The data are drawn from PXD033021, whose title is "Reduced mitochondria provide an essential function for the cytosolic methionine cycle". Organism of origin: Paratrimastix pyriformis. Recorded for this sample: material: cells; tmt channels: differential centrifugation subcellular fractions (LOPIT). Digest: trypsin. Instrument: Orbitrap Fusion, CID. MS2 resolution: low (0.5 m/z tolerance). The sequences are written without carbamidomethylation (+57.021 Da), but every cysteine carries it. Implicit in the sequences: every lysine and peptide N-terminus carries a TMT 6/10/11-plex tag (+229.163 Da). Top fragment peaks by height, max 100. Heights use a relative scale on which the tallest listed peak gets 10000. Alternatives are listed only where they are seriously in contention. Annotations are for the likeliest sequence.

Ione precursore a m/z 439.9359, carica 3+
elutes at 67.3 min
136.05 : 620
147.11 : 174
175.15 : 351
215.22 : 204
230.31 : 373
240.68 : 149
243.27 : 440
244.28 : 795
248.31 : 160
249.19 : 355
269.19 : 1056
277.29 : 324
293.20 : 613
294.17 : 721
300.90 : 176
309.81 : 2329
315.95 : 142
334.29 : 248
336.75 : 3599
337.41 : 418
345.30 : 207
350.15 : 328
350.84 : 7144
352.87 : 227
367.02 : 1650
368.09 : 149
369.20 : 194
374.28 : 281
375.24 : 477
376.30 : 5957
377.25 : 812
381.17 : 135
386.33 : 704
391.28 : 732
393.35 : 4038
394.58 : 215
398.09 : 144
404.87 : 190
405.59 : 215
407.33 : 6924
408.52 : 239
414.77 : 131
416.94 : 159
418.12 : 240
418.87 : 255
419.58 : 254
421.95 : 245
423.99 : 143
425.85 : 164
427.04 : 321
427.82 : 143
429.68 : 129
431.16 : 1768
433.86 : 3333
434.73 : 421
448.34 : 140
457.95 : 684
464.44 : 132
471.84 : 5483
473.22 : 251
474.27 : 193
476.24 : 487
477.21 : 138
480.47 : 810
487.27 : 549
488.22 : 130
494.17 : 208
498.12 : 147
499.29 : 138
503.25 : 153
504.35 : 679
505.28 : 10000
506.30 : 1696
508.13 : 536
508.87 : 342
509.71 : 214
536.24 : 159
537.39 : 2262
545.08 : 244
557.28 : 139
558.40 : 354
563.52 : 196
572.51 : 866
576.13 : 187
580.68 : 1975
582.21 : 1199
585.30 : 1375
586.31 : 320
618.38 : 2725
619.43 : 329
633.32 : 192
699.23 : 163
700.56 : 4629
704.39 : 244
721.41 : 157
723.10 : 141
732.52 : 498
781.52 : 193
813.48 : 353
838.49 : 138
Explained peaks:
| m/z | ion |
|---|---|
| 505.28 | y2 |
| 350.84 | b4(2+) |
| 407.33 | b5(2+) |
| 376.30 | y1 |
| 471.84 | b6(2+) |
| 700.56 | b4 |
| 433.86 | p-H2O(3+) |
| 618.38 | y3 |
| 309.81 | y3(2+) |
| 537.39 | b3 |
| 506.30 | y2+i |
| 367.02 | b1 |
| 269.19 | b3(2+) |
| 377.25 | y1+i |
| 480.47 | b2 |
| 391.28 | y4(2+) |
| 136.05 | immonium Y |
| 813.48 | b5 |
| 619.43 | y3+i |
| 368.09 | b1+i |
Proposed peptide: HLGYLEK
Confidence: 0.99
Could also be: none close
PTMs: only the fixed ones; Elemental formula: C56[13C]8H102N12[15N]2O15; Precursor error: +0.0 ppm; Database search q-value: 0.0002; Source protein: Neopullulanase 2 (PAPYR_9306, A0ABQ8UE99); Species: Paratrimastix pyriformis; Observed mass: 1316.786 Da; Stretches of unproven order: none